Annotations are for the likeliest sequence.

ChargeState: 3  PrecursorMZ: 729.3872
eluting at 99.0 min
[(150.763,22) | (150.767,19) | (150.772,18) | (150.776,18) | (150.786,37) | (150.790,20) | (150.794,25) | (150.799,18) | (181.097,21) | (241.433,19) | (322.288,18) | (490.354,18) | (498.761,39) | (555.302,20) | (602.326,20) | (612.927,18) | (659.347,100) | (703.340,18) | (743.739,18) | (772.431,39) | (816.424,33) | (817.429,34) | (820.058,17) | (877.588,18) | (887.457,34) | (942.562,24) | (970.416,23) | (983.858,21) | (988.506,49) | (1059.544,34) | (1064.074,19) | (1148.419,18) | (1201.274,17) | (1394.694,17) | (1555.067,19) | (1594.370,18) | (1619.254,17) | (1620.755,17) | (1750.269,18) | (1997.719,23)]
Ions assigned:
602.326	y5+
659.347	y6+
772.431	y7+
816.424	b8+
817.429	b8+ isotope
887.457	y8+
988.506	y9+
1059.544	y10+
Proposed peptide: IPSAVGYQPTLATDLGGLQER (fairly high, 90%)
Modifications: none
Calculated mass: 2185.1379 Da
Precursor error: +0.9 ppm
Intensity explained: 35%
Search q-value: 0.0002
Precursor neutral mass: 2185.140 Da

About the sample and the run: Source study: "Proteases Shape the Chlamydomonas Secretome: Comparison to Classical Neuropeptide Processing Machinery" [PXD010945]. Sample: Chlamydomonas reinhardtii. Sample conditions: material: soluble secretome of mating gametes; extract: SDS-PAGE gel slice, tryptic digest. The sample was digested using trypsin. MS instrument: Orbitrap Fusion.